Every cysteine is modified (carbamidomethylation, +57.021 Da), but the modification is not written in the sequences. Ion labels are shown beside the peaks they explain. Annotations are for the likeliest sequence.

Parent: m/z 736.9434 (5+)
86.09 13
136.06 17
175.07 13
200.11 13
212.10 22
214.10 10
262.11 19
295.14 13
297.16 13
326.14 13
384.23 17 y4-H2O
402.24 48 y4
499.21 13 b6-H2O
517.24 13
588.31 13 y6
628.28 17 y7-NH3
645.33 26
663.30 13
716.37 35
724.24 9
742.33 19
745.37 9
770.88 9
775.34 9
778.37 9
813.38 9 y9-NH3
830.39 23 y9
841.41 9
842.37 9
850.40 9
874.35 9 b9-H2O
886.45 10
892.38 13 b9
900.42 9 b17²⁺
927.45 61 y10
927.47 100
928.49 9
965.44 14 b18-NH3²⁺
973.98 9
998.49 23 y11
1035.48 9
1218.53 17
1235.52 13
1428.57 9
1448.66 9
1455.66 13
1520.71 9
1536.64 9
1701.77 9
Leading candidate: SSEGGVFNNAAQVWNHTFYWNCLAPNAGGEPTGK (0.60)
Precursor neutral mass: 3679.681 Da

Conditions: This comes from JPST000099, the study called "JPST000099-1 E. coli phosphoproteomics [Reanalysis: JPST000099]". The sample is from Escherichia coli. Experimental condition: extract: phosphopeptide enrichment. The digestion used trypsin. Spectrometer: TripleTOF 5600.